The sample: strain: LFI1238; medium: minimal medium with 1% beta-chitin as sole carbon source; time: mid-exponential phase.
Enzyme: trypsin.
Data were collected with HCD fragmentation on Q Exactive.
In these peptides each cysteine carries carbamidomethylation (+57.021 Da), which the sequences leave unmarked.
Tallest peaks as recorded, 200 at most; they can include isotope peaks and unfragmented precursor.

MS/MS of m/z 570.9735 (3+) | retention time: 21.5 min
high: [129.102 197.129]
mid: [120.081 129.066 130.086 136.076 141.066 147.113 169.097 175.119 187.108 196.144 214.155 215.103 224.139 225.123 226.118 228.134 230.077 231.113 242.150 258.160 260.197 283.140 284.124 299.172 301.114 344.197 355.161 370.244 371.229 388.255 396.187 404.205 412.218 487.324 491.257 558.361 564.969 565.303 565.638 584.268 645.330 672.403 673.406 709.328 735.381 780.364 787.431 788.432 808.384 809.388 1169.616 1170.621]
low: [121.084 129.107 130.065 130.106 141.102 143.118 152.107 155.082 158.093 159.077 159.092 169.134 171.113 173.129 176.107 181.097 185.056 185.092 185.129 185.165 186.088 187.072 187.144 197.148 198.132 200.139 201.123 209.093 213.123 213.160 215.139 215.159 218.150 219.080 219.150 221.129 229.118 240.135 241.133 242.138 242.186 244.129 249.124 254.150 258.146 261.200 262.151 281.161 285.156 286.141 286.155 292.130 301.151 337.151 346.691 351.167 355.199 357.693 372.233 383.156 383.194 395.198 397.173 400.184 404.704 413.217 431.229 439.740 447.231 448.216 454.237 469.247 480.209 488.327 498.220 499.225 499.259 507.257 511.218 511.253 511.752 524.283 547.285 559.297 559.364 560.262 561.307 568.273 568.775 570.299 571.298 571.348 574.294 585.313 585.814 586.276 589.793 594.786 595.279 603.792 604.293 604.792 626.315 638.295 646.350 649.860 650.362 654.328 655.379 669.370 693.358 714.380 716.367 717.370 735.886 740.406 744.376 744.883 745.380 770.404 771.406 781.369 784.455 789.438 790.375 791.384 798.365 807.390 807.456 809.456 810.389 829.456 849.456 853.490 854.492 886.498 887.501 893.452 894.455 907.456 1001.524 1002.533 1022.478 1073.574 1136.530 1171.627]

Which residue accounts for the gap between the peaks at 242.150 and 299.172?
The gap is 57.022, which matches glycine (G), residue mass 57.021.

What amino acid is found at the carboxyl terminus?
K (lysine).

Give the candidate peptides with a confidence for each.
QLGDKPADVDNAVQLK (near certain, 99%)

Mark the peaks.
y1 147.113; y2 260.197; y3 388.255; y4 487.324; y5 558.361; y6 672.403; y7 787.431; y8 886.498; y9 1001.524; y11 1169.616; y11^2 585.313; y14^2 735.381; b2 242.150; b3 299.172; y1-18 129.102; y1-17 130.086; y2-18 242.186; y3-18 370.244; y3-17 371.229; y6-17 655.379; y7-17 770.404; b2-18 224.139; b2-17 225.123; b3-18 281.161; b4-18 396.187; b4-17 397.173; b5-18 524.283; b7-17 693.358; b7-18^2 346.691; b8-17 808.384; b8-18^2 404.205; b9-17 907.456; b10-17 1022.478; b10-18^2 511.253; b11-17 1136.530; b11-18^2 568.273; b12-18^2 603.792; a2 214.155; precursor-18^3 564.969; internal PA-28 141.102; internal LG-28 143.118; internal NA-28 158.093; internal AD-28 159.077; internal PA 169.097; internal LG 171.113; internal NA 186.088; internal AD 187.072; internal DV-28 187.108; internal VQ-28 200.139; internal DV 215.103; internal VQ 228.134; internal DN 230.077; internal DK 244.129; internal PAD 284.124; internal NAV 285.156; internal LGD 286.141; internal DNA 301.114; internal GDK 301.151; internal PADV 383.194; internal VDNA 400.184; internal DKPA 412.218; internal NAVQ 413.217; internal PADVD 498.220; a2 isotope 215.159; y2 isotope 261.200; y3-17 isotope 372.233; b8-18^2 isotope 404.704; y4 isotope 488.327; internal PADVD isotope 499.225; b10-18^2 isotope 511.752; y5 isotope 559.364; precursor-18^3 isotope 565.303; precursor-18^3 2nd isotope 565.638; y11^2 isotope 585.814; b12-18^2 isotope 604.293; b12-18^2 2nd isotope 604.792; y6 isotope 673.406; y14^2 isotope 735.886; y7-17 isotope 771.406; y7 isotope 788.432; y7 2nd isotope 789.438; b8-17 isotope 809.388; b8-17 2nd isotope 810.389; y8 isotope 887.501; y9 isotope 1002.533; y11 isotope 1170.621; y11 2nd isotope 1171.627